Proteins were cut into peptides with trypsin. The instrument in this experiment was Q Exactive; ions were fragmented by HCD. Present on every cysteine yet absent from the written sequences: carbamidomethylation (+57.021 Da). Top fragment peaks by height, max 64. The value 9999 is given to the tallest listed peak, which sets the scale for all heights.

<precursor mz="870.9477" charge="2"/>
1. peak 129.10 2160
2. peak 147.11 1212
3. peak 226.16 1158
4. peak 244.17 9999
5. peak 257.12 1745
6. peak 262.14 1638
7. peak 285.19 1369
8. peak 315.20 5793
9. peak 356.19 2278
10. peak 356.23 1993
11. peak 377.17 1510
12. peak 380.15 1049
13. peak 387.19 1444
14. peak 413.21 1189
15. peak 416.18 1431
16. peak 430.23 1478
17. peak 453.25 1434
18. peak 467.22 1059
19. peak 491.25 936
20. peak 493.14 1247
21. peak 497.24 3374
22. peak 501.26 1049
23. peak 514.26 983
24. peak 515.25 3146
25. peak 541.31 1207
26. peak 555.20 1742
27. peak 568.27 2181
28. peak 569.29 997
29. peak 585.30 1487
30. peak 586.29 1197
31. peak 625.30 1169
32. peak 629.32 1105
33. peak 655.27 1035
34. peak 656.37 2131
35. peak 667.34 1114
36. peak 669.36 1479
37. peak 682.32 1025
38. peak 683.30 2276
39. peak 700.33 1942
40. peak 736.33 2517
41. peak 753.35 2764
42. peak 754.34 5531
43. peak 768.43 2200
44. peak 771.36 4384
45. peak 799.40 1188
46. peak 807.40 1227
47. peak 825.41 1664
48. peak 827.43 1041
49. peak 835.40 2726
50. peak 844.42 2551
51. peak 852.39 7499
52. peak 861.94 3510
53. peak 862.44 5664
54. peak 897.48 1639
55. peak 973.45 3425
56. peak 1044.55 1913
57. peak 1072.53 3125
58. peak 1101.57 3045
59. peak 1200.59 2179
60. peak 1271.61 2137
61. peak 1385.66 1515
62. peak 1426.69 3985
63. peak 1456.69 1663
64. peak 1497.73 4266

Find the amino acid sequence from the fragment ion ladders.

The precursor ion at m/z 870.9477 carries charge 2+, so its neutral mass is 1739.881 Da.

y fragments, read from the C-terminus, starting with one water and one proton (19.018):
y1 147.11: +128.09 = K
y2 244.17: +97.06 = P
y3 315.20: +71.03 = A
y4 430.23: +115.03 = D
y5 501.26: +71.03 = A
y? 629.32: +128.06 = tentatively Q, or A + G, order unknown
y? 844.42: +215.10 = tentatively N + T, or Q + S, order unknown
y? 973.45: +129.03 = E
y? 1072.53: +99.08 = V
y? 1200.59: +128.06 = Q
y? 1271.61: +71.02 = A
y? 1385.66: +114.05 = N
y? 1456.69: +71.03 = A
The gap from the last y ion to the whole peptide (MH+) is 284.20, which corresponds to tentatively K + R, order unknown

b-ion series, N-terminus onward, starting at 1.007 (a proton):
b? 285.19: +284.18 = tentatively K + R, order unknown
b? 356.23: +71.04 = A
b? 541.31: +185.08 = tentatively A + N, or G + Q, order unknown
b? 669.36: +128.05 = Q
b? 768.43: +99.07 = V
b? 897.48: +129.05 = E
b? 1426.69: +529.21 = unidentified residues
b? 1497.73: +71.04 = A
Interval from the last b ion to the full peptide (MH+ less H2O): 225.15 = tentatively K + P, order unknown

The steps fix [284.18 Da]ANAQVE[215.10 Da][128.06 Da]ADAPK, where a mass stands for residues that they leave open.

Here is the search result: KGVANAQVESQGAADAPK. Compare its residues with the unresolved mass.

The gap of 284.18 is KGV, calculated 284.185.
The gap of 215.10 is SQ, calculated 215.091.
The gap of 128.06 is GA, calculated 128.059.
Whole peptide: calculated 1739.880 Da, measured 1739.881.

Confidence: high, 99%
What each peak is:
| m/z | ion |
|---|---|
| 244.17 | y2 |
| 315.20 | y3 |
| 862.44 | p-NH3²⁺ |
| 1497.73 | b16 |
| 1426.69 | b15 |
| 861.94 | p-H2O²⁺ |
| 973.45 | y10 |
| 1072.53 | y11 |
| 844.42 | y9 |
| 356.19 | internal-VANA |
| 768.43 | b8 |
| 1200.59 | y12 |
| 129.10 | y1-H2O |
| 1271.61 | y13 |
| 356.23 | b4 |
| 257.12 | internal-ANA |
| 1456.69 | y15 |
| 897.48 | b9 |
| 1385.66 | y14 |
| 585.30 | b12²⁺ |
| 669.36 | b7 |
| 430.23 | y4 |
| 453.25 | b5-NH3 |
| 285.19 | b3 |
| 147.11 | y1 |
| 541.31 | b6 |
| 413.21 | internal-NAQV |
| 226.16 | y2-H2O |
| 629.32 | y7 |
| 501.26 | y5 |